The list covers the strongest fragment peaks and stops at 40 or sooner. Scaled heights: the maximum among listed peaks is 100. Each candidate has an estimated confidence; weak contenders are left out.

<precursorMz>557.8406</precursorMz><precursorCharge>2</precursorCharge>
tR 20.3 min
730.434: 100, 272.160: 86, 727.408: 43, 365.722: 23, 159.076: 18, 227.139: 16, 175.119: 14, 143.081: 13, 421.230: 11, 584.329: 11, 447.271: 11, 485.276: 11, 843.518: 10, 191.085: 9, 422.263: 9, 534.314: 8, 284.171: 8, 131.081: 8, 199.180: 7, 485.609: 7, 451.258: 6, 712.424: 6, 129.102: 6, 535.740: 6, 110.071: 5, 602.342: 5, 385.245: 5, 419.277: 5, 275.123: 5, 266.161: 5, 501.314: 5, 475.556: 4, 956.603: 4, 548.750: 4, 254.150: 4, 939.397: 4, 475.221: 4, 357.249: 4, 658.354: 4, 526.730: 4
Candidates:
1) SALLPVLHHK	almost certain
PTMs: none
Error: +0.7 ppm
Explained intensity: 66%
Cleavages seen: 6 of 9
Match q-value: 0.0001
Protein: Sister chromatid cohesion protein PDS5 homolog B (PDS5B, Q9NTI5)
Location: 708-717
Taxon: Homo sapiens
Order not shown by the fragments: S1-A2, P5-V6, H9-K10
Annotated peaks: 110.071: imm. H, 129.102: y1-H2O, 131.081: a2, 159.076: b2, 254.150: b3-H2O, 266.161: y2-H2O, 272.160: b3, 275.123: internal-HH, 284.171: y2, 357.249: a4, 365.722: y6++, 385.245: b4, 421.230: y3, 422.263: y7++, 447.271: internal-PVLH, 534.314: y4, 584.329: internal-PVLHH, 730.434: y6, 843.518: y7, 956.603: y8

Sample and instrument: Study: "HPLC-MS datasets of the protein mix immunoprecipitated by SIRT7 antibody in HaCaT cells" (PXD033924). Source species: Homo sapiens. Conditions of this sample: strain: HaCaT; material: keratinocyte cell lysate; medium: DMEM with 10% fetal bovine serum. The enzyme used for digestion was trypsin. Instrument = Orbitrap Fusion; fragmentation = HCD.